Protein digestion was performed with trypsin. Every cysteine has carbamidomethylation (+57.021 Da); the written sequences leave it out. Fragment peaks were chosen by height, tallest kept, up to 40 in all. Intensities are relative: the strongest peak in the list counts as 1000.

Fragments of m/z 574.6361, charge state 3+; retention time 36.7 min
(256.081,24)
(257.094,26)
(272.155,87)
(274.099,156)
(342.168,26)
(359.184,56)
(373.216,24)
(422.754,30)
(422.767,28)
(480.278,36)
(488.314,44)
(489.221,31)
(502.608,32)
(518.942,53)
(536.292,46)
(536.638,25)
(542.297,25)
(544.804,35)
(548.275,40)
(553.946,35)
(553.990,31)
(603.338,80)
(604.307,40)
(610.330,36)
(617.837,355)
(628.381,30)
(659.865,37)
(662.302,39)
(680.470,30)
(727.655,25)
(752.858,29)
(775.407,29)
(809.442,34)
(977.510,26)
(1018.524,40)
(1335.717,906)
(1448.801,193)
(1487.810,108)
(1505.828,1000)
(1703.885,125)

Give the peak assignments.
1505.828 → y13
1335.717 → y11
617.837 → y10++
1448.801 → y12
274.099 → b3
1487.810 → y13-H2O
603.338 → y5
536.292 → y14+++
488.314 → y4
659.865 → y11-NH3++
480.278 → y8++
502.608 → y13+++
422.767 → y7++

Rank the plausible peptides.
  DTGLTFQDIKDKVNK (firm)